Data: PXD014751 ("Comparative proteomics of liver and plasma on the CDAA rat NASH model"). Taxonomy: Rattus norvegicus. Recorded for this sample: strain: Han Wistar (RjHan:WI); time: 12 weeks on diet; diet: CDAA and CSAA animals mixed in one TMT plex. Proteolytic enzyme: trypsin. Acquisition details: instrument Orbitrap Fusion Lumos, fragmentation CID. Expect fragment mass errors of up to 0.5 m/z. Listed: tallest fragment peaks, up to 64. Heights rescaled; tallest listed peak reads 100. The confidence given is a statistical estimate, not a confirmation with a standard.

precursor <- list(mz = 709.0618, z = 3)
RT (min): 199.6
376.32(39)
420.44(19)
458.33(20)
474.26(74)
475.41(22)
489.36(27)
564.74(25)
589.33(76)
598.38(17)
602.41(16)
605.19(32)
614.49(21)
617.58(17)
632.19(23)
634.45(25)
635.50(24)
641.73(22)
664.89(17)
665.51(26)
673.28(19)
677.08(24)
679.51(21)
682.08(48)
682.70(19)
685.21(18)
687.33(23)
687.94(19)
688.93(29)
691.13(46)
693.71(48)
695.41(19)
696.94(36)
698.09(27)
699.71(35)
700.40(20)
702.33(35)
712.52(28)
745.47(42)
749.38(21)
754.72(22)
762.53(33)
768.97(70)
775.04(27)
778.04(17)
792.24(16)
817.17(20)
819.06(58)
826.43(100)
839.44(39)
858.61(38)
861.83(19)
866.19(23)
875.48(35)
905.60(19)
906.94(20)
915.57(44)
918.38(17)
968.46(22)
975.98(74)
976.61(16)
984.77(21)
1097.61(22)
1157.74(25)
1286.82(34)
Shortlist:
1. [TMT6plex]-ISTTLIGLEEHLN[Deamidated]ALDR 99%
Mods: a TMT 6/10/11-plex tag on the N-terminus and deamidation on N13
Molecular formula: C90[13C]4H158N23[15N]O31
Calculated mass: 2124.1629 Da
Precursor error: +0.3 ppm
Protein match: Triokinase/FMN cyclase (Tkfc, Q4KLZ6)
Protein positions: 381-397
Interpreted peaks: [(474.26, "y4+"), (589.33, "y5+"), (702.33, "y6+"), (839.44, "y7+"), (420.44, "y7++"), (968.46, "y8+"), (1097.61, "y9+"), (634.45, "y11++"), (691.13, "y12++"), (745.47, "b5+"), (858.61, "b6+"), (915.57, "b7+"), (1157.74, "b9+"), (1286.82, "b10+"), (712.52, "b11++"), (768.97, "b12++"), (826.43, "b13++"), (918.38, "b15++"), (975.98, "b16++"), (475.41, "y4+ isotope")]